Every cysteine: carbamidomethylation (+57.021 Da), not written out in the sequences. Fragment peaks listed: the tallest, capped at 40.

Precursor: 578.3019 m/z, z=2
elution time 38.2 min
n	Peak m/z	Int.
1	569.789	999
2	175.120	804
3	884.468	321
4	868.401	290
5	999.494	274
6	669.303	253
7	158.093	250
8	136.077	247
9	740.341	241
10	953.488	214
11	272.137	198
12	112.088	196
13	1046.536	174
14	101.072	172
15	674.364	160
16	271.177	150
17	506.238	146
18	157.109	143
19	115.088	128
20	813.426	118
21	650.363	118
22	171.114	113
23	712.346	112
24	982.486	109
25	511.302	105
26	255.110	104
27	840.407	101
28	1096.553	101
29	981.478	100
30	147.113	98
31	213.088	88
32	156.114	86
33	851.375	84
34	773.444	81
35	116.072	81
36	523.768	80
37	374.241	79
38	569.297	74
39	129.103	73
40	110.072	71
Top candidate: RDAYYAQLR
How sure: 0.99
Mods: none
Formula: C51H78N16O15
Calculated monoisotopic mass: 1154.5833 Da
Precursor mass error: +5.2 ppm
Intensity explained: 79%
Source protein: Cytochrome c oxidase subunit 9, mitochondrial (COX9, A0A1D8PHI5)
Protein's organism: Candida albicans
Measured neutral mass: 1154.589 Da
Order not fixed by the main ion series: none
Annotated peaks:
| m/z | ion |
|---|---|
| 175.120 | y1 |
| 650.363 | y5 |
| 813.426 | y6 |
| 884.468 | y7 |
| 999.494 | y8 |
| 272.137 | b2 |
| 506.238 | b4 |
| 669.303 | b5 |
| 740.341 | b6 |
| 868.401 | b7 |
| 981.478 | b8 |
| 157.109 | y1-H2O |
| 158.093 | y1-NH3 |
| 271.177 | y2-NH3 |
| 255.110 | b2-NH3 |
| 851.375 | b7-NH3 |
| 712.346 | a6 |
| 840.407 | a7 |
| 953.488 | a8 |
| 569.297 | p-H2O^2+ |
| 569.789 | p-NH3^2+ |
| 101.072 | immonium Q |
| 112.088 | immonium R-NH3 |
| 136.077 | immonium Y |
| 982.486 | b8 isotope |

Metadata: The analysed material came from Candida albicans. Experimental condition: material: isolated mitochondria; extract: FASP trypsin digest. The protease here was trypsin. Instrument used: LTQ Orbitrap Elite. Fragmentation used: HCD.